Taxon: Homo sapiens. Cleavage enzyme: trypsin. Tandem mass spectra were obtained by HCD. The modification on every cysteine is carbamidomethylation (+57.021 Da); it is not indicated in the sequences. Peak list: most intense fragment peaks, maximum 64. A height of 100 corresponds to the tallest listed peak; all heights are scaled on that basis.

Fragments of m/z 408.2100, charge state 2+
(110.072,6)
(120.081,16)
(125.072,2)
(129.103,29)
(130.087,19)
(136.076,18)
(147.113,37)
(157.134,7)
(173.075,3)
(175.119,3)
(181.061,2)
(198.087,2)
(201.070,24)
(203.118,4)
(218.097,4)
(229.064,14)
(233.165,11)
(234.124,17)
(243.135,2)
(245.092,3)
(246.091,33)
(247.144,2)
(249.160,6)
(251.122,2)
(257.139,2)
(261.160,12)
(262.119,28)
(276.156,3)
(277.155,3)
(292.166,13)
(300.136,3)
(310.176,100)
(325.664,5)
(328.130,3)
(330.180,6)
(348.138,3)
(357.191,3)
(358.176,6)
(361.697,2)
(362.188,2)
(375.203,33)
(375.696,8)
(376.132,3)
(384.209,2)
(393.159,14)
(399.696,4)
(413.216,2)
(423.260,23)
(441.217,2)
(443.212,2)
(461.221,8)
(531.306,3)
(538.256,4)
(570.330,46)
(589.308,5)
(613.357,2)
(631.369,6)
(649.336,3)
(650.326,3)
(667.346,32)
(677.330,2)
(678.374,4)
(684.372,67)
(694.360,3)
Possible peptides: {"MNFIYK": "98%"}
Formula: C39H58N8O9S; Calculated mass: 814.4047 Da; Precursor mass error: +0.9 ppm; Backbone bonds with an ion: 5 of 5; From protein: Inhibitor of nuclear factor kappa-B kinase subunit epsilon (IKBKE, Q14164); Position in protein: 550-555; Stretches of unproven order: none
Assignments:
147.113,y1
310.176,y2
423.260,y3
570.330,y4
684.372,y5
246.091,b2
393.159,b3
129.103,y1-18
130.087,y1-17
292.166,y2-18
277.155,y4-17(2+)
667.346,y5-17
229.064,b2-17
376.132,b3-17
218.097,a2
399.696,precursor-17(2+)
233.165,FI-28 internal
234.124,NF-28 internal
261.160,FI internal
262.119,NF internal
375.203,NFI internal
120.081,immonium F
136.076,immonium Y